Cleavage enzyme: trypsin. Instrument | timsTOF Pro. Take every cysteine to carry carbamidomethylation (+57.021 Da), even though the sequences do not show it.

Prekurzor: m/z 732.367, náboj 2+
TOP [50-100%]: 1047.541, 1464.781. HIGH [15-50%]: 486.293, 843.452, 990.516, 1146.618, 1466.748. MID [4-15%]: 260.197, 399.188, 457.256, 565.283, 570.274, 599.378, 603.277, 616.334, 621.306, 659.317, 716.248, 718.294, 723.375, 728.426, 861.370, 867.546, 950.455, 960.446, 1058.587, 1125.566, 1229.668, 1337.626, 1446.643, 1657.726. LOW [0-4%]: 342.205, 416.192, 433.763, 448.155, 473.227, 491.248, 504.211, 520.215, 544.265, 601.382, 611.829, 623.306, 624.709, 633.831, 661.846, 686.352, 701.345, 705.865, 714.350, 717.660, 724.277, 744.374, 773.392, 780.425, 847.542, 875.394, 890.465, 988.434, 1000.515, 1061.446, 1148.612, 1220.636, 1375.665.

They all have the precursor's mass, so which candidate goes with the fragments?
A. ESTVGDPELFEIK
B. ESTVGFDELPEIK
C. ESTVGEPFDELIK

B, that is, ESTVGFDELPEIK.

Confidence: almost certain, 99%
Ion assignments: y2 at 260.197 | y4 at 486.293 | y5 at 599.378 | y6 at 728.426 | y7 at 843.452 | y8 at 990.516 | y9 at 1047.541 | y10 at 1146.618 | b4-H2O at 399.188 | b6-H2O at 603.277 | b7-H2O at 718.294 | b9-H2O at 960.446 | prec-H2O²⁺ at 723.375